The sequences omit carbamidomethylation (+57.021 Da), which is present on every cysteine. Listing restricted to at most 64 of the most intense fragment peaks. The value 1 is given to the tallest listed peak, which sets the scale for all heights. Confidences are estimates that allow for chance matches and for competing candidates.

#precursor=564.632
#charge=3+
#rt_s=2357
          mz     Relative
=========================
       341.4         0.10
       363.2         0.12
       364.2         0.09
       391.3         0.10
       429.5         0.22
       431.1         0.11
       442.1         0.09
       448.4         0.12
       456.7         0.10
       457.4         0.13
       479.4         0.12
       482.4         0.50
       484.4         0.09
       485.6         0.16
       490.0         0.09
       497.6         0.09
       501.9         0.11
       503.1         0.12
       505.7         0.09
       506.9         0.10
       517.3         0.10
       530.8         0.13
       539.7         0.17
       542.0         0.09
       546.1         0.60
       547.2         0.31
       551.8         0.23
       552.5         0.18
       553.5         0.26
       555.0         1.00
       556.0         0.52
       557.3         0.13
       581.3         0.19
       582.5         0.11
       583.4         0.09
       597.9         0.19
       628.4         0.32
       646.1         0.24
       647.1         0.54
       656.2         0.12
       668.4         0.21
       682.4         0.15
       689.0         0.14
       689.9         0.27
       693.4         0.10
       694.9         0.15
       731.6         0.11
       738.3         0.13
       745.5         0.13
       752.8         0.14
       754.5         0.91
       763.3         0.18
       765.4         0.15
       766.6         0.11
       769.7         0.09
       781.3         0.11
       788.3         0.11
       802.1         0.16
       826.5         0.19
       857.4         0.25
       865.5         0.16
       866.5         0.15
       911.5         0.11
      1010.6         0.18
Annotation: [(682.4, "y6"), (781.3, "y7 +V"), (597.9, "y11(2+)"), (689.9, "y13(2+) +AL"), (754.5, "y14(2+) +E"), (911.5, "b9"), (1010.6, "b10 +V"), (505.7, "b10(2+)"), (363.2, "y3-18"), (802.1, "b15(2+) or y15-18(2+)")]
Possible peptides: {"ALEALKDGLVEN[Deamidated]GYKA": 0.95}
Modifications: deamidation on N12 | Elemental formula: C75H122N18O26 | Calculated monoisotopic mass: 1690.8778 Da | Explained intensity: 18% | Cleavages seen: 5 of 15 | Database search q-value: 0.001 | Measured neutral mass: 1690.874 Da | Order not fixed by the main ion series: A1-L2, A4-L5, K6-L9, E11-A16

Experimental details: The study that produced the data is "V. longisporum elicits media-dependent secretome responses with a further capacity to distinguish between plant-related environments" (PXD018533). The sample was prepared from Verticillium longisporum. The sample: strain: Vl43; material: culture supernatant (exoproteome); medium: simulated xylem medium; time: 4 days in test medium after 4 days pre-culture. Digestion: trypsin. The measurements used LTQ Orbitrap Velos as the mass spectrometer and CID for fragmentation. Fragment tolerance: 0.5 m/z.